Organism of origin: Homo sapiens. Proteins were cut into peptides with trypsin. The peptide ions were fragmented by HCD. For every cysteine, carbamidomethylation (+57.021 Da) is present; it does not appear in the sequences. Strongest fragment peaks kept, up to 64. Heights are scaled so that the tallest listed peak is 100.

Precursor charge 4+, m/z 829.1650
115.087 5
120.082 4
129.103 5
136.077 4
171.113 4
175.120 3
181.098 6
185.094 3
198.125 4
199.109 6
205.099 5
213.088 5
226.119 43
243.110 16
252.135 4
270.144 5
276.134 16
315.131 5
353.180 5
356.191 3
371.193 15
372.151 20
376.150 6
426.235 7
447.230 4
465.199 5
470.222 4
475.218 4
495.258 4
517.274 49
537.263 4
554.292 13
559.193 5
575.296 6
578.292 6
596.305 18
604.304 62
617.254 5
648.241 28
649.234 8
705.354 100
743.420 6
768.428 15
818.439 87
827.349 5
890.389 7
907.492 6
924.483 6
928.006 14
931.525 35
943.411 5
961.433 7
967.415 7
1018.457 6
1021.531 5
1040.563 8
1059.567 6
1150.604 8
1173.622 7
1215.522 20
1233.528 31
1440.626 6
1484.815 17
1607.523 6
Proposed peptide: FGAMGGGGPSAAGGGTPQPTATPTLNQLLTSPSSAR selected as M+1
Est. probability: 0.90
Intensity explained: 77% | Bonds covered: 16 of 35 | From protein: AT-rich interactive domain-containing protein 1A (ARID1A, O14497) | Residues: 271-306 | Protein's organism: Homo sapiens | Precursor neutral mass: 3312.631 Da (M+1 peak) | Residues the ladder does not order: F1-G2, M4-A11, G14-T16, P17-Q18, P19-T22, P23-L25, P32-A35
Peaks accounted for: 705.354 y7 | 818.439 y8 | 604.304 y6 | 517.274 y5 | 226.119 int. PQ | 931.525 y9 | 1233.528 b16 | 1215.522 b16-H2O | 596.305 int. PQPTAT | 1484.815 y14 | 276.134 b3 | 243.110 int. NQ | 371.193 int. PTAT | 928.006 y18 2+ | 554.292 int. PTLNQ | 1040.563 y20 2+ | 1173.622 y11 | 890.389 b11 | 961.433 b12 | 426.235 int. PTLN | 199.109 int. TP | 181.098 int. TP-H2O | 1059.567 y10 | 1018.457 b13 | 1440.626 b18-H2O | 205.099 b2 | 270.144 int. PTA | 943.411 b12-H2O | 617.254 b8-H2O | 353.180 y7 2+ | 495.258 int. PQPTA | 198.125 int. PQ-CO | 252.135 int. PTA-H2O | 171.113 int. TP-CO | 120.082 imm. F | 175.120 y1 | 185.094 int. PS